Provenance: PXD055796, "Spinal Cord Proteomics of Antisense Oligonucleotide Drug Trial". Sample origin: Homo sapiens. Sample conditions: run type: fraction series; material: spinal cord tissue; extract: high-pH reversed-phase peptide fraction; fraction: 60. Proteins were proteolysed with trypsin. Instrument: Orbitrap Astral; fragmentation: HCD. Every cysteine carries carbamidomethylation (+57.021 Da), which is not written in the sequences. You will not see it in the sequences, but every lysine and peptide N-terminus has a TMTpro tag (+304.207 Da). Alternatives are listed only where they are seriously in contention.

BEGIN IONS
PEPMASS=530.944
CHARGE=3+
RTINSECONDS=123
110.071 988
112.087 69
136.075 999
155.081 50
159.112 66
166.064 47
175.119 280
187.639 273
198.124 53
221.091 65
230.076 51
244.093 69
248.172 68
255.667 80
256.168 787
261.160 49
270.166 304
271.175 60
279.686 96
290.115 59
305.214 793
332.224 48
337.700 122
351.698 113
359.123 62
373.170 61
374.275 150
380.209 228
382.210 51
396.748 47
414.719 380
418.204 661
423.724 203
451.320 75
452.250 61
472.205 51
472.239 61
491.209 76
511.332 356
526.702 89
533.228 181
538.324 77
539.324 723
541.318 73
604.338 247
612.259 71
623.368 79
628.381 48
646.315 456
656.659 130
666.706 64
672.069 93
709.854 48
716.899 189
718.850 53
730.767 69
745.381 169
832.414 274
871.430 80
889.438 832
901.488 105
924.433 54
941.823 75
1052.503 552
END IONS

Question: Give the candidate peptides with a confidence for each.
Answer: PHYGSVLDNER [near certain]

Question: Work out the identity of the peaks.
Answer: 136.075: imm. Y; 110.071: imm. H; 889.438: y8; 305.214: intact tag; 539.324: b2; 418.204: y3; 1052.503: y9; 646.315: y5; 414.719: b5-H2O²⁺; 511.332: a2; 270.166: b2²⁺; 175.119: y1; 832.414: y7; 380.209: b4²⁺; 423.724: b5²⁺; 533.228: y4; 745.381: y6; 374.275: a1; 351.698: b3²⁺; 871.430: y8-H2O; 244.093: internal-NE; 112.087: imm. R-NH3; 221.091: internal-YG; 472.205: internal-LDNE; 230.076: internal-DN; 261.160: b2-H2O²⁺

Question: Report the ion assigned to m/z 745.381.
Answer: m/z 745.381 corresponds to y6, i.e. the last 6 residues (VLDNER), charge 1+.

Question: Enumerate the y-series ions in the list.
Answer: y1, y3, y4, y5, y6, y7, y8 and y9.